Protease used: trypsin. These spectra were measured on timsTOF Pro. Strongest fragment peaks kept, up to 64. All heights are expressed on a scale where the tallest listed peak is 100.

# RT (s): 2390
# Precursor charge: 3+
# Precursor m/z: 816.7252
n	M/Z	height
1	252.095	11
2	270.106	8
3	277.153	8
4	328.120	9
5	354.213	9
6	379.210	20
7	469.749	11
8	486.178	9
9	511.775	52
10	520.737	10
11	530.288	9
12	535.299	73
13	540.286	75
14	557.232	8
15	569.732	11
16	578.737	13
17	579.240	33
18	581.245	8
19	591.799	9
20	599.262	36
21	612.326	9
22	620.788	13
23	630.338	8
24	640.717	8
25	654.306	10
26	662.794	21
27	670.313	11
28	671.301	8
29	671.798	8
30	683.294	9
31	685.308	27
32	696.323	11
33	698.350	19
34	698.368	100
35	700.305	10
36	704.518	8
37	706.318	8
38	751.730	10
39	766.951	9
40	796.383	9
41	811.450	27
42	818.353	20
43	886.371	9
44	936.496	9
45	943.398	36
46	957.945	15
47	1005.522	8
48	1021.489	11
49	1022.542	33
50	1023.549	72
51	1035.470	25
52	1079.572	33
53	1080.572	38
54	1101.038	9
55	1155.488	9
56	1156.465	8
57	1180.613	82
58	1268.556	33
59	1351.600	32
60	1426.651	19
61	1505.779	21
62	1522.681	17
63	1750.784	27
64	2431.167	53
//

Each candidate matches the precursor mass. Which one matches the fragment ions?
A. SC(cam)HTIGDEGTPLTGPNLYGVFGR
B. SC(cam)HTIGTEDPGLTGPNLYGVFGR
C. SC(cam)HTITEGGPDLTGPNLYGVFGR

C
For the b and y ions, the match counts are 18 for A, 19 for B and 23 for C.

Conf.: almost certain, 99%
Interpreted peaks: y(6) = 698.368, y(11) = 1180.613, y(10)++ = 540.286, y(5) = 535.299, y(9)++ = 511.775, y(10) M+1 = 1080.572, b(9) = 943.398, b(5) = 599.262, b(12) = 1268.556, y(9) = 1022.542, y(10) = 1079.572, b(13)-H2O = 1351.600, y(7) = 811.450, b(13)++ = 685.308, b(17) = 1750.784, b(20)++ = 1035.470, y(14) = 1505.779, y(3) = 379.210, b(14) = 1426.651, b(10)++ = 520.737, b(6) = 700.305, b(4) = 486.178, b(8) = 886.371, y(21)++ = 1101.038, b(11) = 1155.488, y(9)-NH3 = 1005.522, b(5)-H2O = 581.245, int(LY) = 277.153